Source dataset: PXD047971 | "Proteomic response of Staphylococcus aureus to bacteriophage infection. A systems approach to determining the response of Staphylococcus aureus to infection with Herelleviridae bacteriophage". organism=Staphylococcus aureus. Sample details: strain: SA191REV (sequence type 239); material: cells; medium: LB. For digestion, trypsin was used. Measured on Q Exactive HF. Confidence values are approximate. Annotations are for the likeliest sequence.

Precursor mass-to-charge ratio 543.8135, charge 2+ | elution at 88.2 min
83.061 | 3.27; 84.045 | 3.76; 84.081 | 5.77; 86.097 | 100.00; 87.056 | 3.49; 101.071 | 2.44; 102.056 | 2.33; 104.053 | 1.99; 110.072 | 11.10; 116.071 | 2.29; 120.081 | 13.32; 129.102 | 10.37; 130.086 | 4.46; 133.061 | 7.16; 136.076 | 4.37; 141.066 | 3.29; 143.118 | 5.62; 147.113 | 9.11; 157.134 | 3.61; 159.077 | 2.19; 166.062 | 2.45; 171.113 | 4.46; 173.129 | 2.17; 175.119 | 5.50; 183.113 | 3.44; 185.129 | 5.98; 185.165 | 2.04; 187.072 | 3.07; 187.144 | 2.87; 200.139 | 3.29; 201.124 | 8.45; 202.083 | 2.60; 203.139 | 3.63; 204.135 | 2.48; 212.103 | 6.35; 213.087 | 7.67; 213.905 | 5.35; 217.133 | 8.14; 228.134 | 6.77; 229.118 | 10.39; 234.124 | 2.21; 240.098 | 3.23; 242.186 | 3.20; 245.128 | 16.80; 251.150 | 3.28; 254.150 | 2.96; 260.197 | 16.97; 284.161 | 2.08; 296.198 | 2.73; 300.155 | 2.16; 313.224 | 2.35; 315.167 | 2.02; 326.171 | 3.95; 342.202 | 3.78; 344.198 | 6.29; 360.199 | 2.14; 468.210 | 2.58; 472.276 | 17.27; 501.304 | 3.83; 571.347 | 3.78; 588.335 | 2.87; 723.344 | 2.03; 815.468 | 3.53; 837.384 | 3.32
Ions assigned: y1 at 147.113 | y2 at 260.197 | y4 at 472.276 | y5 at 571.347 | y7 at 815.468 | b2 at 159.077 | y1-H2O at 129.102 | y1-NH3 at 130.086 | y2-H2O at 242.186 | b2-H2O at 141.066 | b3-H2O at 254.150 | int. DI-CO at 201.124 | int. PD at 213.087 | int. PF-CO at 217.133 | int. DI at 229.118 | int. PF at 245.128 | int. PDI at 326.171 | int. PFV at 344.198 | K-NH3 immonium at 84.081 | L/I immonium at 86.097 | F immonium at 120.081
Proposed peptides:
- GTIPFVPDIK [99%]
Molecular formula: C52H83N11O14
Calculated mass: 1085.6121 Da
Share of listed intensity explained: 63%
Precursor neutral mass: 1085.612 Da
Residues whose order the peaks leave open: G1-T2, P4-F5, P7-D8